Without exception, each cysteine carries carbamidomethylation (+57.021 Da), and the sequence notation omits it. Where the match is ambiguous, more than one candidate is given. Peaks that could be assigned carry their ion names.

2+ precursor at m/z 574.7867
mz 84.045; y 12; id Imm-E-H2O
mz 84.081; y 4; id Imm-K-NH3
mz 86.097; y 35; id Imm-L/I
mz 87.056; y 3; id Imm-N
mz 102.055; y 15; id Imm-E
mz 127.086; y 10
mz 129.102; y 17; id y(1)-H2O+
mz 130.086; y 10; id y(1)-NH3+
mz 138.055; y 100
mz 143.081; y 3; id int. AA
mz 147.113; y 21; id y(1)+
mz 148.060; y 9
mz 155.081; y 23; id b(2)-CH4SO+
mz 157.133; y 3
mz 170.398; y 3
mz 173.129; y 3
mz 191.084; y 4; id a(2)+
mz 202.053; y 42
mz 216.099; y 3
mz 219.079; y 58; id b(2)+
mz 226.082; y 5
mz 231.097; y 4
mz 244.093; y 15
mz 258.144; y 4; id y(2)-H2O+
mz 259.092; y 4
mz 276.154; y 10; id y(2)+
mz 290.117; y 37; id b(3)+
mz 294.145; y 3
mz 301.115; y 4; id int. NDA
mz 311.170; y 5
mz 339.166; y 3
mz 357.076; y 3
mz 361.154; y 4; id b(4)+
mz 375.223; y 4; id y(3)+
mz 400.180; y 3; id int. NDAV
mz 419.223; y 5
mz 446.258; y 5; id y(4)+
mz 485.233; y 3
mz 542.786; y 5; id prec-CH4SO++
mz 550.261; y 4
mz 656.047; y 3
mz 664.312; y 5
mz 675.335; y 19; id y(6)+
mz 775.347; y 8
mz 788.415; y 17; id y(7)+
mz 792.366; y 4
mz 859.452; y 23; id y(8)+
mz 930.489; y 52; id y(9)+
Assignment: AM(ox)AAINDAVEK (near certain)
Modifications: oxidation on M2
Monoisotopic mass: 1147.5543 Da
Precursor error: +3.9 ppm
Bond coverage: 8 of 10

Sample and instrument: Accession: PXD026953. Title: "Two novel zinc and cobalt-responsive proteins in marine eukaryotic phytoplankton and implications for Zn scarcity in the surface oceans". Log-phase biomass pooled from duplicate cultures; SDS/HEPES lysis, DTT/iodoacetamide, magnetic bead (SP3-like) cleanup, overnight trypsin digestion; reverse-phase LC-MS/MS on a Q Exactive, technical triplicate injections, spectral counting. Proteins were digested with trypsin. The mass spectrometer used for acquisition was Q Exactive.